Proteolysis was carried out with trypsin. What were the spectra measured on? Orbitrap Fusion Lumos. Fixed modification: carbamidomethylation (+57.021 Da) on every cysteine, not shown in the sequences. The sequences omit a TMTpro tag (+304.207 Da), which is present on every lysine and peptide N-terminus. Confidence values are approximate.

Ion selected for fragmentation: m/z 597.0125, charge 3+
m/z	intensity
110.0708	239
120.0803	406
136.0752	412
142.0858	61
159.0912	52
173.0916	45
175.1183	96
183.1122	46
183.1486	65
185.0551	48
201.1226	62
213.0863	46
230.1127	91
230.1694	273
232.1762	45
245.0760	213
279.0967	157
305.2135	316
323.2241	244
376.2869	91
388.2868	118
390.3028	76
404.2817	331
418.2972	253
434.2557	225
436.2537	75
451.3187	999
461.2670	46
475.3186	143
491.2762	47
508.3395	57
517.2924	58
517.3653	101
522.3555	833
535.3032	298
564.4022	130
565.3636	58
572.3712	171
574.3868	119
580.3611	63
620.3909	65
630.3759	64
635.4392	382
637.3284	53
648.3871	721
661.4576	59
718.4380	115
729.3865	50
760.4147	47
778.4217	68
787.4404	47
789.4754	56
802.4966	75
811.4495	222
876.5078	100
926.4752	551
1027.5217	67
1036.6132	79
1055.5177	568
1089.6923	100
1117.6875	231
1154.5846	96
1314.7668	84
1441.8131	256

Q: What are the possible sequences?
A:
#1 ETLYDEVLAK [99%]

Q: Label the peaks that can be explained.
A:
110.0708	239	none
120.0803	406	none
136.0752	412	imm Y
142.0858	61	none
159.0912	52	none
173.0916	45	none
175.1183	96	none
183.1122	46	none
183.1486	65	none
185.0551	48	none
201.1226	62	none
213.0863	46	none
230.1127	91	none
230.1694	273	none
232.1762	45	none
245.0760	213	internal-DE
279.0967	157	internal-YD
305.2135	316	intact tag
323.2241	244	none
376.2869	91	none
388.2868	118	none
390.3028	76	none
404.2817	331	none
418.2972	253	none
434.2557	225	b1+
436.2537	75	none
451.3187	999	y1+
461.2670	46	none
475.3186	143	none
491.2762	47	none
508.3395	57	none
517.2924	58	b2-H2O+
517.3653	101	none
522.3555	833	y2+
535.3032	298	b2+
564.4022	130	none
565.3636	58	none
572.3712	171	none
574.3868	119	none
580.3611	63	none
620.3909	65	a3+
630.3759	64	b3-H2O+
635.4392	382	y3+
637.3284	53	none
648.3871	721	b3+
661.4576	59	none
718.4380	115	none
729.3865	50	none
760.4147	47	none
778.4217	68	none
787.4404	47	none
789.4754	56	none
802.4966	75	none
811.4495	222	b4+
876.5078	100	none
926.4752	551	b5+
1027.5217	67	a6+
1036.6132	79	none
1055.5177	568	b6+
1089.6923	100	none
1117.6875	231	none
1154.5846	96	b7+
1314.7668	84	none
1441.8131	256	none

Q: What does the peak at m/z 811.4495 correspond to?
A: mz=811.4495; ion=b4+; description=the first 4 residues (ETLY), charge 1+

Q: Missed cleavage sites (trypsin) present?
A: Missed sites: 0.